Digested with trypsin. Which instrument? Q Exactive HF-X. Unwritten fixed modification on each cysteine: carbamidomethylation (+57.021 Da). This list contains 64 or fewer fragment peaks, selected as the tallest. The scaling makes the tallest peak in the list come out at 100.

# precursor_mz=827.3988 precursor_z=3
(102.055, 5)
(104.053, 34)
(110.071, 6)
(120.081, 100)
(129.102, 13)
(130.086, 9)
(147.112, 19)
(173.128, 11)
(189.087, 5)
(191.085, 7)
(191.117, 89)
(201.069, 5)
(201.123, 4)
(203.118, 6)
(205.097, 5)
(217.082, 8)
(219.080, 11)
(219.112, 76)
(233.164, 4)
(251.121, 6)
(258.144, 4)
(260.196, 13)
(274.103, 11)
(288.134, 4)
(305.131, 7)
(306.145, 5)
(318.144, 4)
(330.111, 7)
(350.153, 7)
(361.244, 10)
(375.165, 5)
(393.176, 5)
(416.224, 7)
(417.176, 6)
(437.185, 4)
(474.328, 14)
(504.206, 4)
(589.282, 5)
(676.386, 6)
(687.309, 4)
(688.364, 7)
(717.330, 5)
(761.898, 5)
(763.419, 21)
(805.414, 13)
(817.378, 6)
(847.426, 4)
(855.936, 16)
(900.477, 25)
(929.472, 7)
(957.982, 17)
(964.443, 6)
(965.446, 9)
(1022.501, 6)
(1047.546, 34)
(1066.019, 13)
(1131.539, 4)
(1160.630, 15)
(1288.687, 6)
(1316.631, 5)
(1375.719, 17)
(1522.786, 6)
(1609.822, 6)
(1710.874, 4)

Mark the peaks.
| m/z | ion |
|---|---|
| 102.055 | E immonium |
| 104.053 | M immonium |
| 110.071 | H immonium |
| 120.081 | F immonium |
| 129.102 | y1-H2O |
| 130.086 | y1-NH3 |
| 147.112 | y1 |
| 189.087 | int TS |
| 191.085 | int MS-CO |
| 191.117 | a2 |
| 201.069 | int MS-H2O |
| 205.097 | int GF |
| 217.082 | int SE |
| 219.080 | int MS |
| 219.112 | b2 |
| 260.196 | y2 |
| 274.103 | int SEG |
| 288.134 | int GFT-H2O |
| 306.145 | int GFT |
| 350.153 | b3 |
| 361.244 | y3 |
| 393.176 | int GFTS |
| 437.185 | b4 |
| 474.328 | y4 |
| 676.386 | y6 |
| 688.364 | y12²⁺ |
| 761.898 | y13²⁺ |
| 763.419 | y7 |
| 805.414 | y14²⁺ |
| 847.426 | y15-NH3²⁺ |
| 855.936 | y15²⁺ |
| 900.477 | y8 |
| 929.472 | y16²⁺ |
| 957.982 | y17²⁺ |
| 1022.501 | y18²⁺ |
| 1047.546 | y9 |
| 1066.019 | y19²⁺ |
| 1131.539 | y20²⁺ |
| 1160.630 | y10 |
| 1288.687 | y11 |
| 1375.719 | y12 |
| 1522.786 | y13 |
| 1609.822 | y14 |
| 1710.874 | y15 |

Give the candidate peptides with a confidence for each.
AFMSEGFTSFSQIFHSSDLTIK
Probability: 0.99
Probably co-isolated: SLGISPFHEFAEVVFTANDSGPR, charge 3, m/z 826.41; its peaks: b2 201.123, b3 258.144, y4 416.224, y8 817.378, y9 964.443